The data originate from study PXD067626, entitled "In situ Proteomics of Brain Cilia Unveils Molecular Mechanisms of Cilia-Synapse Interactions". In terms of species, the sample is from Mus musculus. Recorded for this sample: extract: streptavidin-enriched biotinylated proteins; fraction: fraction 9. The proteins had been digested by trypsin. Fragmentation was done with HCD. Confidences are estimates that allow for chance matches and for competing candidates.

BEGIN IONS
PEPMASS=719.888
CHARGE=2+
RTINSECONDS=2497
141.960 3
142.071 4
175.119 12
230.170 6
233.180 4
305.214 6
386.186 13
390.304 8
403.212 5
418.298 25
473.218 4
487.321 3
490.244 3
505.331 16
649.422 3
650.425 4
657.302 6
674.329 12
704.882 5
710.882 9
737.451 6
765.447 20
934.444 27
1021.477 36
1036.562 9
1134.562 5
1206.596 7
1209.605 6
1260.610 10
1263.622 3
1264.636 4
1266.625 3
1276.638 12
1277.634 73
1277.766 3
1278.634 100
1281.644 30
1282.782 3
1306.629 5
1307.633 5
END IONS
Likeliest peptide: [TMTpro]-LSPYPSSPMR
Match probability: 99%
Not ruled out: none in contention
Mods: a TMTpro tag on the N-terminus; Theoretical neutral mass: 1437.7611 Da; Intensity explained: 43%; Neutral mass: 1437.761 Da; Order taken from the database: P3-Y4, P5-S6, P8-M9
Assignments: y9 (1021.477); y8 (934.444); b1 (418.298); b4 (765.447); b2 (505.331); y3-NH3 (386.186); y1 (175.119); y6 (674.329); parent-H2O 2+ (710.882); b7 (1036.562); a1 (390.304); cleaved tag (305.214); a4 (737.451); y6-NH3 (657.302); y3 (403.212); y4-NH3 (473.218); y4 (490.244); b2-H2O (487.321)